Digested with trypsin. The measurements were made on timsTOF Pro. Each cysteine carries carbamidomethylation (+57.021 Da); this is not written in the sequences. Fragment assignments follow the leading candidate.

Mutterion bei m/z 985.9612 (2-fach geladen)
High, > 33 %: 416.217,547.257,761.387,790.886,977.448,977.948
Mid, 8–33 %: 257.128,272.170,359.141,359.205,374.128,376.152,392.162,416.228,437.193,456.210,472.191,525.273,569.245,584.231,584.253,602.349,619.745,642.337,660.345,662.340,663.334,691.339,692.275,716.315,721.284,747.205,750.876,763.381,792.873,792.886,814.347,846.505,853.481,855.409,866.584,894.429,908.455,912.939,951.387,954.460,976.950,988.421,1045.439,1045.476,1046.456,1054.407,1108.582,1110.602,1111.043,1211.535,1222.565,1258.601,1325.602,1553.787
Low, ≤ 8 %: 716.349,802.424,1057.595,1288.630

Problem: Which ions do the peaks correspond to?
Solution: 272.170 y2, 359.205 y3, 416.228 y4, 547.257 y5, 660.345 y6, 761.387 y7, 908.455 y8, 1108.582 y10, 790.886 y14 2+, 855.409 y15 2+, 716.315 b6, 642.337 y6-H2O, 374.128 b3-NH3, 1045.476 b9-H2O, 1046.456 b9-NH3, 976.950 precursor-H2O 2+, 977.448 precursor-NH3 2+, 376.152 internal LDM(ox), 977.948 precursor-NH3 2+ M+1

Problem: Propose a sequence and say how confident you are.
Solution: {"FNEPLDM(ox)SLFTLMGSPR": "99%"}

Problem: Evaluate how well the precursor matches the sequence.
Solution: m/z (calc) = 985.9712; error = -10.1 ppm.

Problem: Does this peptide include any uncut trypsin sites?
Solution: No, none.

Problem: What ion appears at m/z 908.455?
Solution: The peak at m/z 908.455 comes from y8, that is, the last 8 residues (FTLMGSPR), charge 1+.